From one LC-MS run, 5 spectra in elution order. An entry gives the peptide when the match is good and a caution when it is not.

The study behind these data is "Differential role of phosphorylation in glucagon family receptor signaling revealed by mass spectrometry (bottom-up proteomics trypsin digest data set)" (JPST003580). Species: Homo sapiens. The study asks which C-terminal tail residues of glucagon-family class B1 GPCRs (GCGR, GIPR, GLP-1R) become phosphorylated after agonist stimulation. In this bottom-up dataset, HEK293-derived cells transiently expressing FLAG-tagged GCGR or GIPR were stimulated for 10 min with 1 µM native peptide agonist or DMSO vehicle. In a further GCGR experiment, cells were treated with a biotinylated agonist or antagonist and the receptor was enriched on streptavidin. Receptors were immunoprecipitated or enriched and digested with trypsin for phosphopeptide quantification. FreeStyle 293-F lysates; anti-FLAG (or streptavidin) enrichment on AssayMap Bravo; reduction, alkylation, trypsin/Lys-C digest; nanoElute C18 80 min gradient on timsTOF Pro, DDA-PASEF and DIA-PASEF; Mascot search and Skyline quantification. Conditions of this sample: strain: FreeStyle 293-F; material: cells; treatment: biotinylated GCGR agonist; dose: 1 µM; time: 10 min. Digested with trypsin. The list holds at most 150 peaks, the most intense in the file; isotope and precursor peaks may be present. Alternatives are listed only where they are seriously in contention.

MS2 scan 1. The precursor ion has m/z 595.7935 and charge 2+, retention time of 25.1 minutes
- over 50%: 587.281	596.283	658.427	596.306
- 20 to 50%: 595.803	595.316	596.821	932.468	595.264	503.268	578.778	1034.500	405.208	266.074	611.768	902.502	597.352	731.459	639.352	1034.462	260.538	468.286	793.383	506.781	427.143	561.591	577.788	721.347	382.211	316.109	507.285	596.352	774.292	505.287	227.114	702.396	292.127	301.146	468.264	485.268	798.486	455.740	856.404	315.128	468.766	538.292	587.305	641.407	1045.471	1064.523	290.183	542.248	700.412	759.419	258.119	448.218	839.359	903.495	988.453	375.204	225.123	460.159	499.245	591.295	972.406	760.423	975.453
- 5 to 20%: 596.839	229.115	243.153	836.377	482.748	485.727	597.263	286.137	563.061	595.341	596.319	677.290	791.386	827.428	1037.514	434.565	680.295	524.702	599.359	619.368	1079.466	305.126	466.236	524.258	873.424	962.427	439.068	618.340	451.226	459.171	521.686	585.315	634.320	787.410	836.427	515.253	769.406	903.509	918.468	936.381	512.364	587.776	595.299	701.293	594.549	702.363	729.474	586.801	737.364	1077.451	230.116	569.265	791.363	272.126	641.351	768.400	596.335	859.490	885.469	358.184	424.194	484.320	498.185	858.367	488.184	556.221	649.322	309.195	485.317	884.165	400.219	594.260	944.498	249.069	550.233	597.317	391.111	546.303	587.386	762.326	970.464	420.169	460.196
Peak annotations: -
Proposed sequence: not identified
Precursor neutral mass: 1189.572 Da

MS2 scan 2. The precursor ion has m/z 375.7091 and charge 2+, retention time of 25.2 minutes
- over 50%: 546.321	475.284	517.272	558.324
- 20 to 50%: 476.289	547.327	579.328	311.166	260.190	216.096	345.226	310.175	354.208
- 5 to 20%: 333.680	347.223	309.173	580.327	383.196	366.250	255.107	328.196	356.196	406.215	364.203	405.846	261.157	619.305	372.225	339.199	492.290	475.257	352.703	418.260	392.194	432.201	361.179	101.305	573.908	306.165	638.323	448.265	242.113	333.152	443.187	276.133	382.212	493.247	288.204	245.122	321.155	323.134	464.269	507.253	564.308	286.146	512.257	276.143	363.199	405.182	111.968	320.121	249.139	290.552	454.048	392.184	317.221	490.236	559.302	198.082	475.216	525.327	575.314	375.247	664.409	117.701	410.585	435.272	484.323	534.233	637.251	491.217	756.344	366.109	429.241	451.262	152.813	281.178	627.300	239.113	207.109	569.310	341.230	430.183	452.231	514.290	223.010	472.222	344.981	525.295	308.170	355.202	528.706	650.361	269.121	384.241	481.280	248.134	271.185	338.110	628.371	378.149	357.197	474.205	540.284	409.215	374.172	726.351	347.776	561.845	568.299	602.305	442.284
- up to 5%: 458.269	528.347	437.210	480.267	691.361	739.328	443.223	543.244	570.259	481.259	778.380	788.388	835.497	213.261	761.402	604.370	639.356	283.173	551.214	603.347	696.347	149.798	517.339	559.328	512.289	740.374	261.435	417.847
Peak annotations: {"260.19": "y2 +IK", "347.22": "y3 +S", "418.26": "y4 +A", "475.28": "y5 +G", "546.32": "y6 +A", "276.13": "b2 +[Carbamidomethyl]-FA", "333.15": "b3 +G", "491.22": "b5 +AS", "248.13": "a2", "476.29": "y5 isotope", "547.33": "y6 isotope"}
Proposed sequence: [Carbamidomethyl]-FAGASIK
Probability correct: 85%
Calculated mass: 749.4072 Da; Precursor neutral mass: 749.404 Da

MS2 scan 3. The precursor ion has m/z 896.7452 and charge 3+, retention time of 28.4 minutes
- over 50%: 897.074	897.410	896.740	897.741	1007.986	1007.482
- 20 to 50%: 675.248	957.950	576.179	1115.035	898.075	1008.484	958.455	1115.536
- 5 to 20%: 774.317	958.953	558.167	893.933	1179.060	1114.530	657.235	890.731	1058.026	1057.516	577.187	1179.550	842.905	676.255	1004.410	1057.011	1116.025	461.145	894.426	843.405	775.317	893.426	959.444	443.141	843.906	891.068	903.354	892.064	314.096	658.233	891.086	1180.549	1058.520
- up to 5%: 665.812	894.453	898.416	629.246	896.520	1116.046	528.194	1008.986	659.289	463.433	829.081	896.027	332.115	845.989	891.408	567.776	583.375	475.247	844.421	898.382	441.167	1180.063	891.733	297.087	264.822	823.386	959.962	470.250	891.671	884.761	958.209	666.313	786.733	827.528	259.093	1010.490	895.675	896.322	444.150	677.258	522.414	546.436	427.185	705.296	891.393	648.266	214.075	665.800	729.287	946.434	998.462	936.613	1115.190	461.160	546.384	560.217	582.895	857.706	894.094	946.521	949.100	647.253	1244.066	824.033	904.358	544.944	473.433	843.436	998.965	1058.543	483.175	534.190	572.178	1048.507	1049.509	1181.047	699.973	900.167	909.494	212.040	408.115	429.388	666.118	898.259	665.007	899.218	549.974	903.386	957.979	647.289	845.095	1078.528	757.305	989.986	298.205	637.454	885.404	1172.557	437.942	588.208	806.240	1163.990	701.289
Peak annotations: {"475.25": "y7^2", "1078.53": "y8 +E", "665.81": "y10^2 +HD", "842.91": "y14^2", "893.43": "y15^2 +T", "957.95": "y16^2 +E", "1007.48": "y17^2 +V", "1057.01": "y18^2 +V", "1114.53": "y19^2 +D", "1179.06": "y20^2 +E", "332.12": "b3 +DSE", "461.15": "b4 +E", "576.18": "b5 +D", "675.25": "b6 +V", "774.32": "b7 +V", "903.35": "b8 +E", "1004.41": "b9 +T", "1048.51": "y18-NH3^2", "314.10": "b3-H2O", "443.14": "b4-H2O", "558.17": "b5-H2O", "657.24": "b6-H2O", "647.25": "a6", "890.73": "prec-H2O^3", "896.74": "prec^3", "259.09": "EE internal", "577.19": "b5 isotope", "658.23": "b6-H2O isotope", "666.31": "y10^2 isotope", "676.26": "b6 isotope", "677.26": "b6 2nd isotope", "775.32": "b7 isotope", "843.41": "y14^2 isotope", "843.91": "y14^2 2nd isotope", "891.07": "prec-H2O^3 isotope", "891.41": "prec-H2O^3 2nd isotope", "893.93": "y15^2 isotope", "897.07": "prec^3 isotope", "897.41": "prec^3 2nd isotope", "897.74": "prec^3 3rd isotope", "904.36": "b8 isotope", "958.46": "y16^2 isotope", "958.95": "y16^2 2nd isotope", "1007.99": "y17^2 isotope", "1008.48": "y17^2 2nd isotope", "1008.99": "y17^2 3rd isotope", "1057.52": "y18^2 isotope", "1058.03": "y18^2 2nd isotope", "1058.52": "y18^2 3rd isotope", "1115.04": "y19^2 isotope", "1115.54": "y19^2 2nd isotope", "1116.05": "y19^2 3rd isotope"}
Proposed sequence: DSEEDVVETPAVSHDEHTH[Carbamidomethyl]QEIK
Probability correct: 15%
Alternatives: DSEEDVVETPAVSHDEH[Carbamidomethyl]THQEIK 15%
These differ only in where the modification sits.
Precursor neutral mass: 2687.214 Da

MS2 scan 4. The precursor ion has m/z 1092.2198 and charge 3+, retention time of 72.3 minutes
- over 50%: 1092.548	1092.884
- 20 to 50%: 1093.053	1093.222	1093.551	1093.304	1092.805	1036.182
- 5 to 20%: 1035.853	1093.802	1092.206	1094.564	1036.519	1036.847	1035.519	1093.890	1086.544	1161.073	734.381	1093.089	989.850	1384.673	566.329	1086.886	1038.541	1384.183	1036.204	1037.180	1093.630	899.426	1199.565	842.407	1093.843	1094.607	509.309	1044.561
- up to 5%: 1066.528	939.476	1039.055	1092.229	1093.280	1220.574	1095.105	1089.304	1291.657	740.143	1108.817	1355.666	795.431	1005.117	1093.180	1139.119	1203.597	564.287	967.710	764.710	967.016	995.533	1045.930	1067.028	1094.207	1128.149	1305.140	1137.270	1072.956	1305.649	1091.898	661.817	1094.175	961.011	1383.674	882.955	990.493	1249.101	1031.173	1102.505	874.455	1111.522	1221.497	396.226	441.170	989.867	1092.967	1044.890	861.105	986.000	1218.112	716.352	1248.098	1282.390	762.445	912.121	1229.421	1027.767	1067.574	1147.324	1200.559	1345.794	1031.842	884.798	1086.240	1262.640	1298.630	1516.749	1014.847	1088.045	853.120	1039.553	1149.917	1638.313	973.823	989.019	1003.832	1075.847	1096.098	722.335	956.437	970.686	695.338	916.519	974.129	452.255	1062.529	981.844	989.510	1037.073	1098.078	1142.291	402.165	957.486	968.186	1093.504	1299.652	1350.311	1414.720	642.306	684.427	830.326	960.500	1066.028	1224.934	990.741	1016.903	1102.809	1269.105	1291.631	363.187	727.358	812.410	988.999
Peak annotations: {"452.26": "y4", "695.34": "y6 +NE", "842.41": "y7 +F", "1199.57": "y10 +DEI", "1298.63": "y11 +V", "1248.10": "y22^2", "1383.67": "y25^2 +GTL", "1035.52": "y28^3 +PQL", "396.23": "b4", "509.31": "b5 +L", "566.33": "b6 +G", "939.48": "b18^2", "989.02": "b19^2 +V", "1038.54": "b20^2 +V", "1066.53": "y9-H2O", "762.45": "b8-H2O", "1086.54": "prec-NH3^3", "1035.85": "y28^3 isotope", "1036.18": "y28^3 2nd isotope", "1036.52": "y28^3 3rd isotope", "1086.89": "prec-NH3^3 isotope", "1200.56": "y10 isotope", "1384.18": "y25^2 isotope", "1384.67": "y25^2 2nd isotope"}
Proposed sequence: GLPQLGTLGAGNH[Carbamidomethyl]YAEIQVVDEIFNEYAAK
Probability correct: 30%
Precursor neutral mass: 3273.638 Da

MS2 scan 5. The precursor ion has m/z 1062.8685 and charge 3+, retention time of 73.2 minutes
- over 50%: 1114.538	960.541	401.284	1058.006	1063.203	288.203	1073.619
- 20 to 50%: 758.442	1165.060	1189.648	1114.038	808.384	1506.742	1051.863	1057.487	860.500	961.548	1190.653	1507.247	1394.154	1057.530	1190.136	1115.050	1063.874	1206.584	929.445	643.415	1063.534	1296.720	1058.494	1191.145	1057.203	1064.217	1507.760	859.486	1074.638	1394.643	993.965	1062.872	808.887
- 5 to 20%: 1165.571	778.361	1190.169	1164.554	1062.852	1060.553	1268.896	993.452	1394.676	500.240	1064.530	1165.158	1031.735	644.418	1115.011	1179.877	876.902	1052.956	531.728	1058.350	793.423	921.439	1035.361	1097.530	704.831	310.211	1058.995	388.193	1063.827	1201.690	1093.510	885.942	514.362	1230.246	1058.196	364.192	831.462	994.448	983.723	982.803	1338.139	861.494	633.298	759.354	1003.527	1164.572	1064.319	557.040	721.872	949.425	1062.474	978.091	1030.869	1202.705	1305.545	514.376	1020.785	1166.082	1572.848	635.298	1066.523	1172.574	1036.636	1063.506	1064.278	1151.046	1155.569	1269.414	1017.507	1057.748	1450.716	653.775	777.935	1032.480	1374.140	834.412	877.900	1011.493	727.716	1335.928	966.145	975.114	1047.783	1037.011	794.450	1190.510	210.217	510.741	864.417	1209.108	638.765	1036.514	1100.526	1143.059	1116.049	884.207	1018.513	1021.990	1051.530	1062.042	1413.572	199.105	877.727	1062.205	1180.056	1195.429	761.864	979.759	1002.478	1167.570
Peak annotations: {"288.20": "y2 +IR", "401.28": "y3 +L", "514.38": "y4 +I", "643.42": "y5 +E", "758.44": "y6 +D", "859.49": "y7 +T", "960.54": "y8 +T", "1073.62": "y9 +L", "1201.69": "y10 +Q", "1572.85": "y13 +LEE", "388.19": "b3 +[Carbamidomethyl]-SSR", "531.73": "b8^2", "1305.55": "b10 +QD", "864.42": "b14^2", "993.45": "b16^2 +EE", "1057.49": "b17^2 +Q", "1114.04": "b18^2 +L", "1164.55": "b19^2 +T", "1506.74": "b25^2", "721.87": "y12-NH3^2", "777.94": "y13-H2O^2", "1155.57": "b19-H2O^2", "1206.58": "b20-NH3^2", "1057.20": "prec-NH3^3", "1062.87": "prec^3", "310.21": "PLV internal", "644.42": "y5 isotope", "961.55": "y8 isotope", "1057.53": "prec-NH3^3 isotope", "1063.20": "prec^3 isotope", "1063.53": "prec^3 2nd isotope", "1063.87": "prec^3 3rd isotope", "1114.54": "b18^2 isotope", "1165.06": "b19^2 isotope", "1165.57": "b19^2 2nd isotope", "1166.08": "b19^2 3rd isotope", "1507.25": "b25^2 isotope", "1507.76": "b25^2 2nd isotope"}
Proposed sequence: [Carbamidomethyl]-SSRPEFDWQDPLVLEEQLTTDEILIR
Probability correct: 65%
Precursor neutral mass: 3185.584 Da